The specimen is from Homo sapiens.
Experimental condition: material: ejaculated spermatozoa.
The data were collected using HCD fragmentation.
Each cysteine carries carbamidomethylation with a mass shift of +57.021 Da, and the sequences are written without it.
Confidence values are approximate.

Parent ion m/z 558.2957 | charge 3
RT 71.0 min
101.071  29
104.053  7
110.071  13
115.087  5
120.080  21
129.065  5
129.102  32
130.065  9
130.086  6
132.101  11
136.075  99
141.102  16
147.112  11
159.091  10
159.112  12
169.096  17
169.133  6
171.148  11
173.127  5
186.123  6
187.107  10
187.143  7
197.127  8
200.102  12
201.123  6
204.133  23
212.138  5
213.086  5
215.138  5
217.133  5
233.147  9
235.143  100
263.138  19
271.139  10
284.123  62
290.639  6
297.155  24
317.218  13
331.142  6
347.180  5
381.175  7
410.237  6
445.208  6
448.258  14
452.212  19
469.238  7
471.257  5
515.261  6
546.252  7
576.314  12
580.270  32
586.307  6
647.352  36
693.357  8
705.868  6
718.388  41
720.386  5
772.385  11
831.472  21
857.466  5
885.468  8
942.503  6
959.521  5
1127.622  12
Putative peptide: YVPADPAQLAAQMLGK (confident, 99%)
Formula: C75H121N19O22S | Theoretical neutral mass: 1671.8654 Da | Precursor error: -0.1 ppm | Protein match: Calcium-binding tyrosine phosphorylation-regulated protein (CABYR, O75952) | Location: 167-182 | Protein's organism: Homo sapiens | Residues the ladder does not order: Y1-V2, P3-D5, P6-A7
Peaks accounted for: {"immonium Q": 101.071, "immonium M": 104.053, "y1-H2O+": 129.102, "y1-NH3+": 130.086, "immonium Y": 136.075, "int PA-CO": 141.102, "y1+": 147.112, "y3++": 159.112, "int PA": 169.096, "int VP-CO": 169.133, "y2-H2O+": 186.123, "y2-NH3+": 187.107, "int VP": 197.127, "int AQ": 200.102, "y2+": 204.133, "int DP": 213.086, "a2+": 235.143, "b2+": 263.138, "int AAQ": 271.139, "int PAD": 284.123, "int PAQ": 297.155, "y3+": 317.218, "int AQM": 331.142, "int PADP": 381.175, "int PAQL": 410.237, "y4+": 448.258, "int PADPA": 452.212, "b5+": 546.252, "y5+": 576.314, "int PADPAQ": 580.270, "y6+": 647.352, "y14++": 705.868, "y7+": 718.388, "y8+": 831.472, "y9-NH3+": 942.503, "y9+": 959.521, "y11+": 1127.622}